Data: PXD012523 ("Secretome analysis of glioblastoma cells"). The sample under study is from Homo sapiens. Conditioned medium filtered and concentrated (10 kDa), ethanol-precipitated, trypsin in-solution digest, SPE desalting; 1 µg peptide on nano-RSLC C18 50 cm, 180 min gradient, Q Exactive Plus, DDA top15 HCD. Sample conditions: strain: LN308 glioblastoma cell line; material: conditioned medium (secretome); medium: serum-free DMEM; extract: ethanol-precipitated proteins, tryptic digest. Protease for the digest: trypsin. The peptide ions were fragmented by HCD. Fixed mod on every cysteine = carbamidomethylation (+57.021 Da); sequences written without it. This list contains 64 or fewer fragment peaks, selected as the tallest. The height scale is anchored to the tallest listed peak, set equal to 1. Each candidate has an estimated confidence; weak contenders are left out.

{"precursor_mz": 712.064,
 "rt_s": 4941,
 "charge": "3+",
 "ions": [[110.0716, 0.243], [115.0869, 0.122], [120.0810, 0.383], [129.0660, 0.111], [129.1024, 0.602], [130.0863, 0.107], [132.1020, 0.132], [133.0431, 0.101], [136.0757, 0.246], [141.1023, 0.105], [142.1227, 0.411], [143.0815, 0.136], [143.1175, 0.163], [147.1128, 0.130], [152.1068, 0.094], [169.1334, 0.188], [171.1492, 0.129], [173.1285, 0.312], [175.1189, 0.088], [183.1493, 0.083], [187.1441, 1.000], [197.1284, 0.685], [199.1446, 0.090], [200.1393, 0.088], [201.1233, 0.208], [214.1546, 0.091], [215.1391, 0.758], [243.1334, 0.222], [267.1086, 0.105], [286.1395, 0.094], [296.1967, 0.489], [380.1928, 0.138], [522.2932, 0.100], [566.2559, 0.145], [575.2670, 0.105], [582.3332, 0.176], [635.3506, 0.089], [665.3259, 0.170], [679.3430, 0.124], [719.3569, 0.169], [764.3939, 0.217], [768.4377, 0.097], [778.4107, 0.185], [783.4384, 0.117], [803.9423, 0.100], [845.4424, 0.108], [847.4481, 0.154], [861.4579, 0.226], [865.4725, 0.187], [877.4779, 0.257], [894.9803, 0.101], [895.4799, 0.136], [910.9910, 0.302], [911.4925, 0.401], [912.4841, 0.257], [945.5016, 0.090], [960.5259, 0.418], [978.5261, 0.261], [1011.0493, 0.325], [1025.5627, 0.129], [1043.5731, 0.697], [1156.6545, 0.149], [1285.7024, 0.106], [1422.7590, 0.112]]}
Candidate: not identified
Observed mass: 2133.170 Da